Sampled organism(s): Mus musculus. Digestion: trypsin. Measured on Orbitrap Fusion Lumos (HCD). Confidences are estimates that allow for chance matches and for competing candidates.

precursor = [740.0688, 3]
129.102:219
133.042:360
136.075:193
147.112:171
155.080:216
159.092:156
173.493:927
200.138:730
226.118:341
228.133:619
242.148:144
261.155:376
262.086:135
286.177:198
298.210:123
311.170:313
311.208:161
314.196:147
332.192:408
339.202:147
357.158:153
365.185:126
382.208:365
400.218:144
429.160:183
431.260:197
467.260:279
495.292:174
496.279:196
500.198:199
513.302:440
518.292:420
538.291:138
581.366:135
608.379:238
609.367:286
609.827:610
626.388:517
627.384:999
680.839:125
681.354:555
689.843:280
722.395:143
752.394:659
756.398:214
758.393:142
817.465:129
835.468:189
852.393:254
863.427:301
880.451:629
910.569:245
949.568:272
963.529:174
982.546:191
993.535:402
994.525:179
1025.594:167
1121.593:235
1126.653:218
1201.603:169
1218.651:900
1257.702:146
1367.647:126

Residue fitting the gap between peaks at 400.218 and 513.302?
Difference 113.084, in line with leucine or isoleucine (L/I) (residue mass 113.084).

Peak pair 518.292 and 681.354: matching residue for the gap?
Difference 163.062, in line with tyrosine (Y) (residue mass 163.063).

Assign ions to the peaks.
129.102 = y1-H2O+; 133.042 = immonium C(cam); 136.075 = immonium Y; 147.112 = y1+; 155.080 = PG internal; 200.138 = a2+; 226.118 = PGA internal; 228.133 = b2+; 242.148 = LQ internal; 261.155 = y2+; 262.086 = TC[Carbamidomethyl] internal; 286.177 = LTA internal; 298.210 = ALL internal; 311.170 = b3-H2O+; 332.192 = y3+; 339.202 = PGAL internal; 382.208 = b4-H2O+; 400.218 = b4+; 431.260 = y4+; 467.260 = PGALQ internal; 495.292 = b5-H2O+; 496.279 = b5-NH3+; 513.302 = b5+; 518.292 = y5+; 608.379 = b6-H2O+; 609.827 = y12++; 626.388 = b6+; 680.839 = y13-H2O++; 681.354 = y6+; 689.843 = y13++; 752.394 = y7+; 863.427 = y8-NH3+; 880.451 = y8+; 982.546 = b9-H2O+; 993.535 = y9+; 1121.593 = y11+; 1218.651 = y12+

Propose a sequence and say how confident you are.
{"NLTALLLTC[Carbamidomethyl]PGALQAYSVANK": 0.99}